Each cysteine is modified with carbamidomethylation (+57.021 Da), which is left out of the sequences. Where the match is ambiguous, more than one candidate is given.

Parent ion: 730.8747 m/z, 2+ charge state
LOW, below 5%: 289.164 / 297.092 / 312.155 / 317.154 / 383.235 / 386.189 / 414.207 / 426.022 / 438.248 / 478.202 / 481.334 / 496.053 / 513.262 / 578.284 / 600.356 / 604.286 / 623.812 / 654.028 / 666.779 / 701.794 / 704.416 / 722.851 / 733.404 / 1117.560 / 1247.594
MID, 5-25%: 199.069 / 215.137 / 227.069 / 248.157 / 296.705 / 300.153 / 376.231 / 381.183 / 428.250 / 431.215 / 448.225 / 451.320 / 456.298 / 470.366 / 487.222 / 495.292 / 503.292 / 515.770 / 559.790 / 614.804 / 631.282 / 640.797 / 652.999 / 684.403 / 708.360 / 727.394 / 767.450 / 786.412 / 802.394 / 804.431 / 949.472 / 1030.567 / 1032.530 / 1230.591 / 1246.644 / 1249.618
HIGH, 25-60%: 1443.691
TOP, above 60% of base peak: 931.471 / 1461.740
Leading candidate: TLESVGFSQHSLR
Posterior probability: 99%
Molecular formula: C63H101N19O21; Monoisotopic mass: 1459.7419 Da; Explained intensity: 20%; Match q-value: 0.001; Precursor neutral mass: 1459.735 Da; Stretches of unproven order: T1-L2, G6-F7, S8-Q9, H10-R13
Annotation: y6 = 727.394; y8 = 931.471; y9^2 = 515.770; y10 = 1117.560; y11^2 = 623.812; b2 = 215.137; b4 = 431.215; b9 = 949.472; y11-18^2 = 614.804; b11-18^2 = 578.284

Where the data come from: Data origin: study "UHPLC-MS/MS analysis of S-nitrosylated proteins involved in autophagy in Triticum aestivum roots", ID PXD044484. Species: Triticum aestivum. Sample details: strain: Kazanskaya Yubileinaya; material: root tips; extract: water-soluble proteins, in-gel trypsin digest of excised gel band. The peptides come from proteins digested with trypsin. Instrument of acquisition: timsTOF Pro 2.